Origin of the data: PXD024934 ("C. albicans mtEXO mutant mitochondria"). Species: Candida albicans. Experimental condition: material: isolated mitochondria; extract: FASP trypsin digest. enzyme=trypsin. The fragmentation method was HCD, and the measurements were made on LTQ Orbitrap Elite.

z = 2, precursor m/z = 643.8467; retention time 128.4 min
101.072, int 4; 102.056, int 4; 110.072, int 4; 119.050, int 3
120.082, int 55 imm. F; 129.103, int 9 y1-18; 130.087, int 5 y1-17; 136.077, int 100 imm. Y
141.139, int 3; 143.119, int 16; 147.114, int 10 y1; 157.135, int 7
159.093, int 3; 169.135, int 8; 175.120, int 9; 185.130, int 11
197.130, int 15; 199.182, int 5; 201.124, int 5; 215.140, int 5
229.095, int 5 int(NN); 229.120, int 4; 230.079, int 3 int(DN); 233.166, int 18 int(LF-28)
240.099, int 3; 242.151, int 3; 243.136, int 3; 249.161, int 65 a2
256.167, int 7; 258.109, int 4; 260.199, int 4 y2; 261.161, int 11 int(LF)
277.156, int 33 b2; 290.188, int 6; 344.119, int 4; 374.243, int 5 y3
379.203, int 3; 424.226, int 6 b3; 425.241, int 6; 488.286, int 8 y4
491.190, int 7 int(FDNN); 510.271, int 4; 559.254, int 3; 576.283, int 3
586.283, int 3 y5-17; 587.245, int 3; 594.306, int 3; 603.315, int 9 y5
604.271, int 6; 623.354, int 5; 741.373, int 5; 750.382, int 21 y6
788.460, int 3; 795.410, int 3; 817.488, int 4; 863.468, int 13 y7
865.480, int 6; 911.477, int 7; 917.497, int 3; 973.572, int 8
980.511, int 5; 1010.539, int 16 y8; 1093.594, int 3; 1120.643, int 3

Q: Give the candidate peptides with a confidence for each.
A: YLFLFDNNIK
How sure: 0.99